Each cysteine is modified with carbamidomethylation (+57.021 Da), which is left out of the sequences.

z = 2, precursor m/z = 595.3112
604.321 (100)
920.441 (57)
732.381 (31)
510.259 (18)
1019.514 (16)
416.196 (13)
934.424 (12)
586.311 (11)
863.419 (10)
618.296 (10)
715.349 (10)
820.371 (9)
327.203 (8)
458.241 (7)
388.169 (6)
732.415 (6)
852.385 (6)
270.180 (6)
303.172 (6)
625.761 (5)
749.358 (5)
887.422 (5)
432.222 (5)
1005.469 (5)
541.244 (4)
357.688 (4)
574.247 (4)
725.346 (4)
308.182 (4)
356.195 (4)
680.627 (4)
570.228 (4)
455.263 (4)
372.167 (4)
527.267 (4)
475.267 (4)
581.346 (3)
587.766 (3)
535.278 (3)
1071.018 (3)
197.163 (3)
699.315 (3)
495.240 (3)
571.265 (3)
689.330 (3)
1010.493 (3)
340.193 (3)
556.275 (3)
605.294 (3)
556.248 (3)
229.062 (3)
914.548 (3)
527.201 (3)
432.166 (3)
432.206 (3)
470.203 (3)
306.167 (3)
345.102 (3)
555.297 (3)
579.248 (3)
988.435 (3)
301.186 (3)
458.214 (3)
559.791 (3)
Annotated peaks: y3 = 303.172, y6 = 604.321, y7 = 732.381, y8 = 863.419, y8 2+ = 432.206, y9 = 920.441, y10 = 1019.514, y10 2+ = 510.259, y11 2+ = 559.791, b3 = 270.180, b4 = 327.203, b5 = 458.241, b6 = 586.311, y7-NH3 = 715.349, int. VGMQ = 416.196
Assignment: AVVGMQPFGGAR (99%)
Mods: none
Calculated monoisotopic mass: 1188.6074 Da
Mass error: +0.4 ppm
Bond coverage: 7 of 11
Termini: one end was not made by the enzyme

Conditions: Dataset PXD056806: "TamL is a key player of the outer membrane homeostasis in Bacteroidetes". Source species: Flavobacterium johnsoniae. Conditions of this sample: medium: CYE medium. The proteins underwent trypsin digestion. Instrument for these spectra: timsTOF Pro.